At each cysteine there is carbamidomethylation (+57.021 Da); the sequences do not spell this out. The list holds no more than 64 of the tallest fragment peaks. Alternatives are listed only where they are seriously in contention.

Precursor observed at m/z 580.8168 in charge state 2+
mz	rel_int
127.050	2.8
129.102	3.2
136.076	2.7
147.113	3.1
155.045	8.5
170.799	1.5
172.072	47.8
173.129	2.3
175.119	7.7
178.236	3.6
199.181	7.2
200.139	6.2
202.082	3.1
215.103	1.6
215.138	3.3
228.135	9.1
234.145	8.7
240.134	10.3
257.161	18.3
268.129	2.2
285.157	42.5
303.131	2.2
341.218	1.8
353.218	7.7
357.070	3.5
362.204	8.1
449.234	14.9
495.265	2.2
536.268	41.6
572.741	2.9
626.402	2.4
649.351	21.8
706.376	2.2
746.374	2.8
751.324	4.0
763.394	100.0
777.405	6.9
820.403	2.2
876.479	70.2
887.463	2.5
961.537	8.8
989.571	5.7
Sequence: GNIINISSGASK
Chance of being right: 99%
Modifications: none
Chemical formula: C48H85N15O18
Calculated mass: 1159.6197 Da
Error: -0.6 ppm
Matched intensity: 82%
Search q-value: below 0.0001
Measured neutral mass: 1159.619 Da
Explained peaks:
763.394  y8
876.479  y9
172.072  b2
285.157  b3
536.268  y6
649.351  y7
257.161  a3
449.234  y5
228.135  internal NI
234.145  y2
155.045  b2-NH3
362.204  y4
200.139  internal NI-CO
989.571  y10
129.102  y1-H2O
147.113  y1
746.374  y8-NH3
303.131  internal SSGA
268.129  b3-NH3
341.218  internal NII

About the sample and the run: Organisms in this study: Spodoptera frugiperda and Trichoplusia ni. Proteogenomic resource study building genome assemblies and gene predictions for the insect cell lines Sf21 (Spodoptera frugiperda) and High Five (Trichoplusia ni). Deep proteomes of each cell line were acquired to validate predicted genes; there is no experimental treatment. The digest was prepared with trypsin. The software merged each recognised isotope cluster into one peak at charge 1.